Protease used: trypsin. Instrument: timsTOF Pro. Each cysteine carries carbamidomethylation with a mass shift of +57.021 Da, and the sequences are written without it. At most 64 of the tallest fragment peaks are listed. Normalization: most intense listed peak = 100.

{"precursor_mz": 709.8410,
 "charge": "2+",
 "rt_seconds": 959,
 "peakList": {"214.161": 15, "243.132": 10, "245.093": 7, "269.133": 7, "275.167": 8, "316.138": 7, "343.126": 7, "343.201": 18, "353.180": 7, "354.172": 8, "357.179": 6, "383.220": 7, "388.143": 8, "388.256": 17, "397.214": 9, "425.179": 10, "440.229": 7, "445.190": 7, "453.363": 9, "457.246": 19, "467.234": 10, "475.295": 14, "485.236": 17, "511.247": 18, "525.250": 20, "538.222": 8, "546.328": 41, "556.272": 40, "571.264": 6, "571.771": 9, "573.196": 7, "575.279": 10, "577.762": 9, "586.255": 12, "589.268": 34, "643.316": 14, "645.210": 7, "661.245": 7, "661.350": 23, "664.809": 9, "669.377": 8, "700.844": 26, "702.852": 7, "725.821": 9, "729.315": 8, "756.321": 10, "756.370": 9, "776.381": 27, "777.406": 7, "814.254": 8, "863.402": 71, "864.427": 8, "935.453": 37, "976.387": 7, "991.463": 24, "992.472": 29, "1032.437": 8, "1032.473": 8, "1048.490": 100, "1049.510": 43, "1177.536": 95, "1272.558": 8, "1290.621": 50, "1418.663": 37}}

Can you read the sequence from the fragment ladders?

From precursor m/z 709.8410 and charge 2+, the neutral mass comes to 1417.667 Da.

y series (read from the C-terminus; start 19.018, water plus a proton):
y2 275.167: +256.149 = a gap, perhaps K + Q
y3 388.256: +113.089 = L/I
y4 475.295: +87.039 = S
y5 546.328: +71.033 = A
y6 661.350: +115.022 = D
y7 776.381: +115.031 = D
y8 863.402: +87.021 = S
y 991.463: +128.061 = a gap, perhaps Q, or A + G
y 1048.490: +57.027 = G
y 1177.536: +129.046 = E
y 1290.621: +113.085 = L/I
Mass difference, last y ion to MH+: 128.05 = a gap, perhaps Q, or A + G

Reading the b ions from the N-terminus, with a proton (1.007) as the start:
b 485.236: +484.229 = a gap of unknown composition
b 556.272: +71.036 = A
b 643.316: +87.044 = S

b 485.236 plus y 991.463 differs from the neutral mass plus two protons by 57.02 = G

Result: [128.05]LEGGASDDASL[256.149], incomplete where a mass is shown. L stands for leucine or isoleucine, which have the same mass.

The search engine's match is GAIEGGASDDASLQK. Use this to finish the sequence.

GA weighs 128.059, for the gap of 128.05.
QK weighs 256.154, for the gap of 256.149.
Calculated mass 1417.669 Da; observed 1417.667 Da.

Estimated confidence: almost certain
Assignments:
243.132	internal IE
275.167	y2
353.180	b4-18
357.179	internal IEGG
388.256	y3
475.295	y4
485.236	b6
546.328	y5
556.272	b7
589.268	y12^2
643.316	b8
661.350	y6
700.844	p-18^2
776.381	y7
863.402	y8
991.463	y10
992.472	y10 isotope
1048.490	y11
1177.536	y12
1272.558	b14
1290.621	y13